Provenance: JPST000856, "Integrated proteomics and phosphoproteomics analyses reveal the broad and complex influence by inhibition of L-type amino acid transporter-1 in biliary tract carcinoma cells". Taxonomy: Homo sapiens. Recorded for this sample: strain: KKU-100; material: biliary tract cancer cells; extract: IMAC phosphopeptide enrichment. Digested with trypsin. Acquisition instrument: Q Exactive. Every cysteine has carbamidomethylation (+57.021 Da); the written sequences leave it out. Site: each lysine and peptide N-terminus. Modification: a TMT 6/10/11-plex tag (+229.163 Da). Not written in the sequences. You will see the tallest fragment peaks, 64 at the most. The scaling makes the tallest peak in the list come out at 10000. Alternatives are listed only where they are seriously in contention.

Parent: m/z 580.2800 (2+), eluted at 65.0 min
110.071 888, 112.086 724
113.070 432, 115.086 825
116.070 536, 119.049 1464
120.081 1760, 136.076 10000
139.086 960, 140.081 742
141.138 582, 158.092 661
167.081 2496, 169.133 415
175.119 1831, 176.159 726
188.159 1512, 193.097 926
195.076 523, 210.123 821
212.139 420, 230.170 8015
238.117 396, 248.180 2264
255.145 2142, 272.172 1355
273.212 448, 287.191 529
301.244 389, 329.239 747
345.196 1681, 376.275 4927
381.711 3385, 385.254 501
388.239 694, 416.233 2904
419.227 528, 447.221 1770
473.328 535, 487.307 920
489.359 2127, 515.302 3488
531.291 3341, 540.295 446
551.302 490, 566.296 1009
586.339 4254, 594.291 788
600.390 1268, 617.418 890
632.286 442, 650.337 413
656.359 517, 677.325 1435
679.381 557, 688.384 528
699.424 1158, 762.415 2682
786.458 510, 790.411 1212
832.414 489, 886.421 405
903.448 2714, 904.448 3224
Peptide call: GCFT[+79.9663]LPR [confident]
Intensity explained: 28%
Protein's organism: Homo sapiens
Fragment ions:
y1 175.119
y2 272.172
y3 385.254
b1 287.191
b2 447.221
b3 594.291
y1-NH3 158.092
y2-NH3 255.145
b4-H3PO4 677.325
b5-H3PO4 790.411
a2 419.227
a3 566.296
p-H3PO4^2 531.291
imm. R-NH3 112.086
imm. F 120.081
whole tag 230.170